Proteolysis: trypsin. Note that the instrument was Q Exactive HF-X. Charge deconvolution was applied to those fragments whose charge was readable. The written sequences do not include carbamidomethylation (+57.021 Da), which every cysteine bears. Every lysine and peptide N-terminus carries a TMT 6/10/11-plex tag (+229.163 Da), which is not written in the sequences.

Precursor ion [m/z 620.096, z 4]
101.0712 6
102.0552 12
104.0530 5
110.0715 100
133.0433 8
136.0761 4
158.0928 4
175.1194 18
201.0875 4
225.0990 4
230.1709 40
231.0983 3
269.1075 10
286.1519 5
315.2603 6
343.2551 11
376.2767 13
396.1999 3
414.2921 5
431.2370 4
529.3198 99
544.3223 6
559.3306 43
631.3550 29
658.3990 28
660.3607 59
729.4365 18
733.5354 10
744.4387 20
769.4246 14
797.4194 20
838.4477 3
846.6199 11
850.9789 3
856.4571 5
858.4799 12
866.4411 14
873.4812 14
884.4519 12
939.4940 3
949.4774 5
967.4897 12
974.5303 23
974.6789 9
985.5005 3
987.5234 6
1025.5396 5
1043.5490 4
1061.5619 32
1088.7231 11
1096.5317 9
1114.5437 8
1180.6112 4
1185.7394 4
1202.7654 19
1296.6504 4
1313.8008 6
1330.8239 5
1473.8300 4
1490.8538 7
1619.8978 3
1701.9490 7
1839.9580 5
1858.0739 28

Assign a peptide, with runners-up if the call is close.
LTDVAEECQNNQLKK [almost certain, 99%]

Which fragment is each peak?
101.07 is imm Q, 102.06 is imm E, 133.04 is imm C(cam), 230.17 is tag ion, 315.26 is a(1), 343.26 is b(1), 376.28 is y(1), 559.33 is b(3), 658.40 is b(4), 729.44 is b(5), 733.54 is y(2), 846.62 is y(3), 858.48 is b(6), 974.68 is y(4), 987.52 is b(7), 1088.72 is y(5), 1185.74 is y(6)-NH3, 1202.77 is y(6), 1313.80 is y(7)-NH3, 1330.82 is y(7), 1473.83 is y(8)-NH3, 1490.85 is y(8), 1619.90 is y(9)

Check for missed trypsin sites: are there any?
Number missed: 1, directly after K14.

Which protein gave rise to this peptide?
1-phosphatidylinositol 4,5-bisphosphate phosphodiesterase beta-1 (PLCB1, Q9NQ66), residues 1042 to 1056.

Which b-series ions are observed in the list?
b1, b3, b4, b5, b6 and b7.